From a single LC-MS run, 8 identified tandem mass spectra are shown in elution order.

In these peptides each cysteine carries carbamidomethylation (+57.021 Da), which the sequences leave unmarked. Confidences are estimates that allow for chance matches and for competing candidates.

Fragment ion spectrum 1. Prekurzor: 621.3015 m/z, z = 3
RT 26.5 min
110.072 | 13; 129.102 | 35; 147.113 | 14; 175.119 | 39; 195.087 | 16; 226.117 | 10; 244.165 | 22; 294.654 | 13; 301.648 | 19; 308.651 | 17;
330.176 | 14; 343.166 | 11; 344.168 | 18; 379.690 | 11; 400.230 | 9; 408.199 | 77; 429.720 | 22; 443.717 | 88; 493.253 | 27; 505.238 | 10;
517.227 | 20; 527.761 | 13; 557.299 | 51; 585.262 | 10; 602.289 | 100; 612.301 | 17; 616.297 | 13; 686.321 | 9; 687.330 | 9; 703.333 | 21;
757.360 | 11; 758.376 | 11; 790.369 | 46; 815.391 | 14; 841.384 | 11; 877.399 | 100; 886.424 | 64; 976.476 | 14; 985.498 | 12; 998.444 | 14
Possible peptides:
#1 GHQGHVAAGAVSSTPSNER (confidence 0.99)
Theoretical neutral mass: 1860.8827 Da
Cleavages seen: 13 of 18
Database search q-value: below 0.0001
Peak identities: y1 (175.119); y4 (505.238); y5 (602.289); y5²⁺ (301.648); y6 (703.333); y7 (790.369); y8 (877.399); y9 (976.476); b2 (195.087); b5 (517.227); b6 (616.297); b6²⁺ (308.651); b7 (687.330); b7²⁺ (344.168); b8 (758.376); b8²⁺ (379.690); b9 (815.391); b9²⁺ (408.199); b10 (886.424); b10²⁺ (443.717); b11 (985.498); b11²⁺ (493.253); y5-NH3 (585.262); y6-NH3 (686.321); y6-H2O²⁺ (343.166); b12-H2O²⁺ (527.761); Imm-H (110.072)

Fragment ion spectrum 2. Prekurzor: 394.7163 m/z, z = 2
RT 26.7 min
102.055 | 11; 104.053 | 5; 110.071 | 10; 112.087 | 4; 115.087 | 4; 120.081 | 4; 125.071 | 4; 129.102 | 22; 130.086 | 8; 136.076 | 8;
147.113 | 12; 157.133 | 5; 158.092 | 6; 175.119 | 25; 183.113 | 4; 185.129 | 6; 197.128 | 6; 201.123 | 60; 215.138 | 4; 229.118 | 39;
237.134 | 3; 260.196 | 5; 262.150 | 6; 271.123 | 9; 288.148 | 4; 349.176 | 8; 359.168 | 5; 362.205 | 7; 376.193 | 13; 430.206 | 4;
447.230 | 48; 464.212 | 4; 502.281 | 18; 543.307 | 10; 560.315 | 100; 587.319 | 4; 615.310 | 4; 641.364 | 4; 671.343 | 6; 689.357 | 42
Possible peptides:
#1 VEIANSR (confidence 0.99)
Theoretical neutral mass: 787.4188 Da
Cleavages seen: 6 of 6
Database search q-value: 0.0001
Peak identities: y1 (175.119); y2 (262.150); y3 (376.193); y4 (447.230); y5 (560.315); y6 (689.357); b2 (229.118); y1-NH3 (158.092); y3-NH3 (359.168); y4-NH3 (430.206); y6-H2O (671.343); a2 (201.123); internal IA-CO (157.133); internal IA (185.129); Imm-E (102.055); Imm-R-NH3 (112.087)

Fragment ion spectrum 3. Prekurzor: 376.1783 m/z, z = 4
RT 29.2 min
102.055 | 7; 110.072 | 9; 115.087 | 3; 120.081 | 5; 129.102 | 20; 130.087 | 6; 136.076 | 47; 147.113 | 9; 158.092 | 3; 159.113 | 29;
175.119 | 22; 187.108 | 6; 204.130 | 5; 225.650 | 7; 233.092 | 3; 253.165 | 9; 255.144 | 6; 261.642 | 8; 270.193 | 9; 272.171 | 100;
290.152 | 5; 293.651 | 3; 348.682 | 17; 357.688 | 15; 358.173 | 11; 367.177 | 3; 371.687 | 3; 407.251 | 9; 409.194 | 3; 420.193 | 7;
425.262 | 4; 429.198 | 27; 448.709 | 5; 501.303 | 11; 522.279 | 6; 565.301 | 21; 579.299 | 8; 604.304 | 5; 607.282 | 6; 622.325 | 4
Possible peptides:
#1 NYKAEYEEDRGK (confidence 0.90)
Theoretical neutral mass: 1500.6845 Da
Cleavages seen: 4 of 11
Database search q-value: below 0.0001
Peak identities: y1 (147.113); y5 (604.304); y6²⁺ (367.177); y7²⁺ (448.709); y1-H2O (129.102); y1-NH3 (130.087); y2-NH3 (187.108); y5-H2O²⁺ (293.651); y6-H2O²⁺ (358.173); Imm-E (102.055); Imm-Y (136.076)

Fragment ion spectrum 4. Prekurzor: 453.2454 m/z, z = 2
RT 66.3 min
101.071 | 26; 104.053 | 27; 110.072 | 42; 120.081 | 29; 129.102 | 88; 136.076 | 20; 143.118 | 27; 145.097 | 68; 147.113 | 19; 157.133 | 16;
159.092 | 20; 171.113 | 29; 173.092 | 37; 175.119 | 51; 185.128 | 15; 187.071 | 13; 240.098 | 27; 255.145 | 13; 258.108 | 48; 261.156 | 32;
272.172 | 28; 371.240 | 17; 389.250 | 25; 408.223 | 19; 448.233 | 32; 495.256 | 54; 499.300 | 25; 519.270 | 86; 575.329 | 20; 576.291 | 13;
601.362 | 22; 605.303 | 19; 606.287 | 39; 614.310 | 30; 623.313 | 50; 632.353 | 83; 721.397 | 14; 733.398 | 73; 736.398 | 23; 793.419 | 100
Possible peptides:
#1 TATGWLTR (confidence 0.99)
Theoretical neutral mass: 904.4767 Da
Cleavages seen: 5 of 7
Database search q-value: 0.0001
Peak identities: y1 (175.119); y3 (389.250); y4 (575.329); y5 (632.353); y6 (733.398); b2 (173.092); y3-H2O (371.240); a2 (145.097); Imm-W (159.092)
Looks chimeric with: LGIQSFNK (2+), giving y1 (147.113); b2 (171.113); y2 (261.156); y3 (408.223); y4 (495.256); y5 (623.313); y6 (736.398); y7 (793.419)

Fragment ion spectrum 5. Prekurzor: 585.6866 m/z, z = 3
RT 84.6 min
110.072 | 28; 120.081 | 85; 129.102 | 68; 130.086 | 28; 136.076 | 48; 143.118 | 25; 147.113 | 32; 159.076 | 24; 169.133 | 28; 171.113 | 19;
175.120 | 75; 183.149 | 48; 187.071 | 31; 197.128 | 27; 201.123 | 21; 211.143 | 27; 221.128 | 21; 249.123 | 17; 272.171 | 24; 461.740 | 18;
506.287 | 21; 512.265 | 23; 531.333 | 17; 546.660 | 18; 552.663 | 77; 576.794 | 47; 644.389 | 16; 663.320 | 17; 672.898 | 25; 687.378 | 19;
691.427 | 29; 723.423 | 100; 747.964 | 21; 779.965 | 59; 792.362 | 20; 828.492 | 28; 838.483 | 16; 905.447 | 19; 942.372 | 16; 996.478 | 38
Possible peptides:
#1 VPLTGPVKEKIM[Oxidation]SVIK (confidence 0.90)
Theoretical neutral mass: 1754.0376 Da
Cleavages seen: 6 of 15
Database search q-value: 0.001
Peak identities: y1 (147.113); y11²⁺ (644.389); y12²⁺ (672.898); y13²⁺ (723.423); y14²⁺ (779.965); y15²⁺ (828.492); y15³⁺ (552.663); b2 (197.128); y1-H2O (129.102); y1-NH3 (130.086); y13-CH4SO²⁺ (691.427); y14-CH4SO²⁺ (747.964); a2 (169.133)

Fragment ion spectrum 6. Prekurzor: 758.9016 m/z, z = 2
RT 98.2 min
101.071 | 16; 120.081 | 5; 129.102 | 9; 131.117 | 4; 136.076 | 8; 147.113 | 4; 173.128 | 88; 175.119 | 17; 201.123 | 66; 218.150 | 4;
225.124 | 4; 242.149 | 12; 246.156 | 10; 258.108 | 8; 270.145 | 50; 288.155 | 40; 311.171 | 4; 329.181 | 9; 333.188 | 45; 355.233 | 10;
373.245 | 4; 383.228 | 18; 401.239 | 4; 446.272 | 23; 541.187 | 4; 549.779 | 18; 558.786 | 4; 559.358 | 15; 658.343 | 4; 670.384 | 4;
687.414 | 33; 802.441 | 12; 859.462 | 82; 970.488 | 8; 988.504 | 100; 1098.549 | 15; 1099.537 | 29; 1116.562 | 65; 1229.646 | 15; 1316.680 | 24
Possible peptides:
#1 SLSLQEGDQLLSAR (confidence 0.99)
Theoretical neutral mass: 1515.7893 Da
Cleavages seen: 12 of 13
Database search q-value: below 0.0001
Peak identities: y1 (175.119); y2 (246.156); y3 (333.188); y4 (446.272); y5 (559.358); y6 (687.414); y7 (802.441); y8 (859.462); y9 (988.504); y10 (1116.562); y10²⁺ (558.786); y11 (1229.646); y12 (1316.680); b2 (201.123); b3 (288.155); b4 (401.239); b6 (658.343); y6-NH3 (670.384); y9-H2O (970.488); y10-H2O (1098.549); y10-NH3 (1099.537); y10-H2O²⁺ (549.779); b3-H2O (270.145); b4-H2O (383.228); a2 (173.128); a4 (373.245); internal LQ (242.149); internal QE (258.108); internal SLQ-H2O (311.171); internal SLQ (329.181); internal QLL (355.233); Imm-Q (101.071)

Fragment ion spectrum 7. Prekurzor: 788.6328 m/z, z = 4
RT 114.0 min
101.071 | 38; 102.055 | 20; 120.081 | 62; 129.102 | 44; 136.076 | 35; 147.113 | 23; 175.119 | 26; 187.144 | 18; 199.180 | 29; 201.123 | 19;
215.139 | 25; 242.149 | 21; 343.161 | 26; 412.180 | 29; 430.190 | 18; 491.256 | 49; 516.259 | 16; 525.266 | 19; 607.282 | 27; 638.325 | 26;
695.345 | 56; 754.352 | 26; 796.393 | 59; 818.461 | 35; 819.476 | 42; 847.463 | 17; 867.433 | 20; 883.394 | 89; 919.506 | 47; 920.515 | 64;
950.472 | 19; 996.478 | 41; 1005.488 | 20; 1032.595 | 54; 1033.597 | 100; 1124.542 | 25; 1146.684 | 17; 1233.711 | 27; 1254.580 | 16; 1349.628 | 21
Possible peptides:
#1 RFSSEFELQQLEQFKADNSATGFGTGTR (confidence 0.90)
Theoretical neutral mass: 3150.5007 Da
Cleavages seen: 13 of 27
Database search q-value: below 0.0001
Peak identities: y1 (175.119); y5 (491.256); y6 (638.325); y7 (695.345); y8 (796.393); y9 (867.433); y13 (1254.580); y18²⁺ (950.472); b5 (607.282); b6 (754.352); b7 (883.394); b8 (996.478); b9 (1124.542); y19-H2O²⁺ (1005.488); internal LQ (242.149); Imm-Q (101.071); Imm-E (102.055); Imm-F (120.081)
Looks chimeric with: VDQSILTGESVSVIK (2+), giving y1 (147.113); b3 (343.161); b4 (430.190); y8 (818.461); y9 (919.506); y10 (1032.595)

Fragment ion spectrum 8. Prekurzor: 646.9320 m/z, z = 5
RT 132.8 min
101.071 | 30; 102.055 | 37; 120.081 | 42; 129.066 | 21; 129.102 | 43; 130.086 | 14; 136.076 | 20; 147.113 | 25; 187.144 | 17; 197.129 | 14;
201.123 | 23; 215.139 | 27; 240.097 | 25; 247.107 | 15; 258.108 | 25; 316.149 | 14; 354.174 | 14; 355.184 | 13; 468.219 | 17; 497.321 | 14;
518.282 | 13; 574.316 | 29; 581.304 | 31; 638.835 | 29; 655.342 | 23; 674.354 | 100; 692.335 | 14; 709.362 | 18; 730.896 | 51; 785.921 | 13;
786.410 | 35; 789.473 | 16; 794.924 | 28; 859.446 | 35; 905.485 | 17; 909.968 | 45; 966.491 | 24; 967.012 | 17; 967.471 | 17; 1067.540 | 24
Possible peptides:
#1 ENKNLQQEISDLTEQIAEGGKHIHELEK (confidence 0.90)
Theoretical neutral mass: 3229.6215 Da
Cleavages seen: 12 of 27
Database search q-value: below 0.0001
Peak identities: y1 (147.113); y4 (518.282); y5 (655.342); y7 (905.485); y10²⁺ (574.316); y11²⁺ (638.835); y12²⁺ (674.354); y13²⁺ (730.896); y14²⁺ (794.924); y15²⁺ (859.446); y16²⁺ (909.968); y19²⁺ (1067.540); y1-H2O (129.102); y1-NH3 (130.086); y14-H2O²⁺ (785.921); y14-NH3²⁺ (786.410); b3-H2O (354.174); b4-H2O (468.219); b5-H2O (581.304); b6-H2O (709.362); b6-H2O²⁺ (355.184); a1 (102.055); internal LT-CO (187.144); internal LT-H2O (197.129); internal IS (201.123); internal LT (215.139); internal QE-H2O (240.097); internal QE (258.108); internal ISD (316.149); Imm-Q (101.071)

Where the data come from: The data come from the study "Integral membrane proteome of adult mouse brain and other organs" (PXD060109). Taxonomy: Mus musculus. Recorded for this sample: genotype: wild type; material: skeletal muscle; extract: integral membrane fraction (carbonate-extracted); time: adult. Proteolytic enzyme: trypsin.